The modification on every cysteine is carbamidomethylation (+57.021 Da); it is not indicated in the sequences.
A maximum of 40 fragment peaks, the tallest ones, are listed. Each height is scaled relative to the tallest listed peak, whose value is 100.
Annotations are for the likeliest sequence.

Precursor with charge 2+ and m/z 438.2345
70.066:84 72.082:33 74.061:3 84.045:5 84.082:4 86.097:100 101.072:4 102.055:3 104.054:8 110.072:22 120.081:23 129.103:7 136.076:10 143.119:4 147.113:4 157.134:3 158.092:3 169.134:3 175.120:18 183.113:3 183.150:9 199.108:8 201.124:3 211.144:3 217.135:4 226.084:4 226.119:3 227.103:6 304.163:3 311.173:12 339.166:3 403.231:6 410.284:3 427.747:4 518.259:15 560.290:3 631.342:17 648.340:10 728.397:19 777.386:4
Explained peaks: L/I immonium 86.097, P immonium 70.066, F immonium 120.081, y6 728.397, y1 175.120, y5 631.342, y4 518.259, int. PL-CO 183.150, y3 403.231, a2 217.135, int. PL 211.144, y1-NH3 158.092
Match: FPLDLDR
Probability correct: 99%
Elemental formula: C40H62N10O12; Calculated mass: 874.4549 Da; Precursor error: -0.5 ppm; Explained intensity: 62%; Bond coverage: 5 of 6; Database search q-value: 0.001; Source protein: Prolyl tripeptidyl peptidase (ptpA1, A0ABY3Z0H3); Position in protein: 569-575; Precursor neutral mass: 874.454 Da

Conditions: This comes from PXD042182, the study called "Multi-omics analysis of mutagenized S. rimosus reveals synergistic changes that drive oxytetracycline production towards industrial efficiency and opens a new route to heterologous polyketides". The sample is from Streptomyces rimosus subsp. rimosus. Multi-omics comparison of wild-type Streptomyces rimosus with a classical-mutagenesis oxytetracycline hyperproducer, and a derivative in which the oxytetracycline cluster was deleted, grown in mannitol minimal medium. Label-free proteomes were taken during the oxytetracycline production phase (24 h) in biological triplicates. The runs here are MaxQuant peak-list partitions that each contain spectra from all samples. Conditions of this sample: material: cells. Proteins were cut into peptides with trypsin. MS used: Q Exactive HF. Where isotope peaks gave a fragment's charge, it was converted to its singly charged m/z.